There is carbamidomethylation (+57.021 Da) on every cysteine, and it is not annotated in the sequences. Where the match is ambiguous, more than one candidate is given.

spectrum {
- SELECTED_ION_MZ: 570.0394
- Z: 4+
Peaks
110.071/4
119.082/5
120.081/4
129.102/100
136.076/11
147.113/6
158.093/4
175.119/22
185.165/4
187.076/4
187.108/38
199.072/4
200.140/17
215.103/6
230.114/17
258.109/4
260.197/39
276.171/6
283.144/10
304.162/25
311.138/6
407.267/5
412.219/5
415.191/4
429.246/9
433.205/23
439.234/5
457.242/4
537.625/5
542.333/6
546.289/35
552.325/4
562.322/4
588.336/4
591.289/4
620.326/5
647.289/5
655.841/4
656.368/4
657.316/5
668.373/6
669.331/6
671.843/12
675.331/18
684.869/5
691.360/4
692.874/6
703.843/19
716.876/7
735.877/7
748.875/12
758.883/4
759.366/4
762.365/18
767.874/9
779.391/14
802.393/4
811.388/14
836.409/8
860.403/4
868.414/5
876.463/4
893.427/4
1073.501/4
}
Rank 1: AKTQINSQLRPM[Oxidation]MSELEER
Confidence: more likely than not, 80%
Other contenders: AKTQINSQLRPMM[Oxidation]SELEER [less likely, 15%]
From protein: Laminin subunit gamma-2 (LAMC2, Q13753) | Position in protein: 1130-1148 | Organism: Homo sapiens | Neutral mass: 2276.128 Da
Ion assignments, taking the likeliest candidate:
175.119: y1
304.162: y2
433.205: y3
546.289: y4
675.331: y5
762.365: y6
703.843: y11++
767.874: y12++
811.388: y13++
868.414: y14++
200.140: b2
429.246: b4
542.333: b5
656.368: b6
692.874: b12++
158.093: y1-NH3
415.191: y3-H2O
657.316: y5-H2O
1073.501: y9-CH4SO
671.843: y11-CH4SO++
735.877: y12-CH4SO++
759.366: y12-NH3++
779.391: y13-CH4SO++
836.409: y14-CH4SO++
412.219: b4-NH3
457.242: internal TQIN

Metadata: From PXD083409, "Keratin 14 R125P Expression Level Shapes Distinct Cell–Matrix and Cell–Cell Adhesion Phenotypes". The biological material was derived from Homo sapiens. Recorded for this sample: material: integrin adhesion complexes from keratinocytes; time: 72 h culture; extract: DTBP-crosslinked integrin adhesion complex isolation, in-gel trypsin digestion. Digestion of the proteins employed trypsin. Mass spectrometer: Q Exactive HF.